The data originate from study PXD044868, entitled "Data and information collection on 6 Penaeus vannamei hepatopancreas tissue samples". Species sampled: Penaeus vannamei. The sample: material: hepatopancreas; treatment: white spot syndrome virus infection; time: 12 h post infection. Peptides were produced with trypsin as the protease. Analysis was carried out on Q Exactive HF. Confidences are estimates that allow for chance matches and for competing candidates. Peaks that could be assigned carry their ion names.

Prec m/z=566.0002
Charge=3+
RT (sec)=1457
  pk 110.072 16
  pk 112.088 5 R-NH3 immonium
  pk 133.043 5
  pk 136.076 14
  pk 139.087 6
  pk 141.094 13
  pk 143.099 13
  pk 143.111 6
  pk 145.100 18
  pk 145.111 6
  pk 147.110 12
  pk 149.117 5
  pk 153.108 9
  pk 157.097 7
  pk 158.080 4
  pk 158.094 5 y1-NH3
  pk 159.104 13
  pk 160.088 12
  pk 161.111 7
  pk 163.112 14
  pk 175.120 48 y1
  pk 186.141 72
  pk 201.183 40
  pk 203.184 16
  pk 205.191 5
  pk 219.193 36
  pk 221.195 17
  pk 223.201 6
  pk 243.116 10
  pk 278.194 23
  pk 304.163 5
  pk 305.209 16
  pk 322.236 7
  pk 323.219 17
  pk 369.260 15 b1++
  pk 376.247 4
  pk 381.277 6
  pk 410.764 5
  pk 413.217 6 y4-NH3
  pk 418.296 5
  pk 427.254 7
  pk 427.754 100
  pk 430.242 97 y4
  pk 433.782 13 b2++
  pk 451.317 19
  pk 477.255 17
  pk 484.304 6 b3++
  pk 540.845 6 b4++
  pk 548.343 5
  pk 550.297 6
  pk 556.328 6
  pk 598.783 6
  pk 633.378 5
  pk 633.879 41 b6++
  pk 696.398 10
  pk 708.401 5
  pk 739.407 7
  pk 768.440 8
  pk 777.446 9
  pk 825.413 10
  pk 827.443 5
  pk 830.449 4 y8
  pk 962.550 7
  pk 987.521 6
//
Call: (itraq8)-K(itraq8)ETLADPASR, probability 0.99
Modified residues: an iTRAQ 8-plex tag on the N-terminus and an iTRAQ 8-plex tag on K1; Calculated monoisotopic mass: 1694.9777 Da; Precursor error: +0.7 ppm; Matched intensity: 26%; Bonds covered: 6 of 9; Protein match: ATP-dependent DNA helicase 2 subunit 1 (C7M84_006712, A0A3R7R0D2); Specificity: one end was not made by the enzyme